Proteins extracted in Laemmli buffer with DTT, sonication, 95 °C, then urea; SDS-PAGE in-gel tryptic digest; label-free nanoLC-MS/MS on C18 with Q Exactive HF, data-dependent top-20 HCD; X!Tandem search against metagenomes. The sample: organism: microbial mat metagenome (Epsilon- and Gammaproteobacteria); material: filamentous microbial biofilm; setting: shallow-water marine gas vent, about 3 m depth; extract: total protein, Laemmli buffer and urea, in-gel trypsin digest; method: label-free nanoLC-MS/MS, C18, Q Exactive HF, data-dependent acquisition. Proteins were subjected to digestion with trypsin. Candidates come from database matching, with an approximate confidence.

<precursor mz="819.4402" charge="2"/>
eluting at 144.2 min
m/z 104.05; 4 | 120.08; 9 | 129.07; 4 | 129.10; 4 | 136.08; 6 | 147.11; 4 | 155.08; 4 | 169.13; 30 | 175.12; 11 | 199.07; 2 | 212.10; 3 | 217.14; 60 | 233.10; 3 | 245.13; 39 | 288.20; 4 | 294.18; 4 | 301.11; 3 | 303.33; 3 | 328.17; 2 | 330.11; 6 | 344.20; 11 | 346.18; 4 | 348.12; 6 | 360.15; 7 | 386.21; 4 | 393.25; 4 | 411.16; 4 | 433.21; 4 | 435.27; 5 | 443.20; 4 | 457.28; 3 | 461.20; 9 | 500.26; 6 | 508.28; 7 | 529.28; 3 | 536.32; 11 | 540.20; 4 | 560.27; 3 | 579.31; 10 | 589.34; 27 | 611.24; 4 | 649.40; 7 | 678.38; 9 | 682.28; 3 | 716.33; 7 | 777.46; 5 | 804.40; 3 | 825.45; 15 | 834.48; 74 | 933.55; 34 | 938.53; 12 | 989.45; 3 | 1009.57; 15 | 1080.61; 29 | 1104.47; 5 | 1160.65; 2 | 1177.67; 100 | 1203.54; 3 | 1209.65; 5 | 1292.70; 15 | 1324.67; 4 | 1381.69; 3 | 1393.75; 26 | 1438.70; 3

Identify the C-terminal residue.
Arginine [R].

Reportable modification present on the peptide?
Negative.

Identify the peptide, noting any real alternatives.
IMTDPFVGQLTFIR
Match probability: 0.99
Alternatives: none found

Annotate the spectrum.
ion	m/z
imm M	104.05
imm F	120.08
y(1)+	175.12
a(2)+	217.14
int MT	233.10
b(2)+	245.13
y(2)+	288.20
b(3)-H2O+	328.17
int MTD-H2O	330.11
int PFV	344.20
b(3)+	346.18
int MTD	348.12
int DPF	360.15
a(4)+	433.21
y(3)+	435.27
b(4)-H2O+	443.20
b(4)+	461.20
int PFVGQ	529.28
y(4)+	536.32
y(10)++	589.34
y(5)+	649.40
y(6)+	777.46
b(7)+	804.40
y(7)+	834.48
y(8)+	933.55
y(9)+	1080.61
y(10)-NH3+	1160.65
y(10)+	1177.67
y(11)+	1292.70
y(12)+	1393.75
Probably co-isolated: AGAGGDEAALFVADVFK (2+), giving b(2)+ 129.07, y(1)+ 147.11, y(2)+ 294.18, y(3)+ 393.25, y(4)+ 508.28, y(5)+ 579.31, y(6)+ 678.38, y(7)+ 825.45, y(8)+ 938.53, y(9)+ 1009.57, y(11)+ 1209.65, y(13)+ 1381.69